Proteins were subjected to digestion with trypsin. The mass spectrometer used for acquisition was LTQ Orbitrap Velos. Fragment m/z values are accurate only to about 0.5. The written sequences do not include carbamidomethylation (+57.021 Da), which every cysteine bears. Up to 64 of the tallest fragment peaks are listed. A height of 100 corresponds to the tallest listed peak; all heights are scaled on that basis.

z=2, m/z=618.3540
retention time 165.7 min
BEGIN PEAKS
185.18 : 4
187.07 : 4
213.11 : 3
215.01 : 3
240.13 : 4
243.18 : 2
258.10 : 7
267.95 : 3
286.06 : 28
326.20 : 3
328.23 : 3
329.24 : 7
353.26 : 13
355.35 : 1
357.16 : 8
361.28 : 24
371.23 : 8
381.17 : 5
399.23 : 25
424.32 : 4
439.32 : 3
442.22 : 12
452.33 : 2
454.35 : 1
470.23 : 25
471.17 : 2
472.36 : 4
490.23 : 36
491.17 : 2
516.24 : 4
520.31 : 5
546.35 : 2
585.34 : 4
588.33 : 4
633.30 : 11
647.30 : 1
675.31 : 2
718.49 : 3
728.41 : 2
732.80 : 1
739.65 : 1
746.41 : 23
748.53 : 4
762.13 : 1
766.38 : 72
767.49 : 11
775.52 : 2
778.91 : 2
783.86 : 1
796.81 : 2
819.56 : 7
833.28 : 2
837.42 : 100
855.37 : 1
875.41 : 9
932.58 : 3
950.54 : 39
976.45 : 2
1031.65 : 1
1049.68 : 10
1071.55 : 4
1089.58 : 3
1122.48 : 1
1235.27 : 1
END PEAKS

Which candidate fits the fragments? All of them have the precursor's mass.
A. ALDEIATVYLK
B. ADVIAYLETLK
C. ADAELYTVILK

B fits best.

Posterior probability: 0.99
Explained peaks:
187.07 b2+
243.18 y2-NH3+
258.10 a3+
286.06 b3+
361.28 y3+
371.23 a4+
381.17 b4-H2O+
399.23 b4+
442.22 a5+
452.33 b5-H2O+
470.23 b5+
471.17 b5+ iso1
472.36 y4-H2O+
490.23 y4+
491.17 y4+ iso1
516.24 y9-H2O++
585.34 y5-H2O+
633.30 b6+
728.41 b7-H2O+
746.41 b7+
748.53 y6-H2O+
766.38 y6+
767.49 y6+ iso1
819.56 y7-H2O+
837.42 y7+
875.41 b8+
932.58 y8-H2O+
950.54 y8+
976.45 b9+
1049.68 y9+
1071.55 b10-H2O+
1089.58 b10+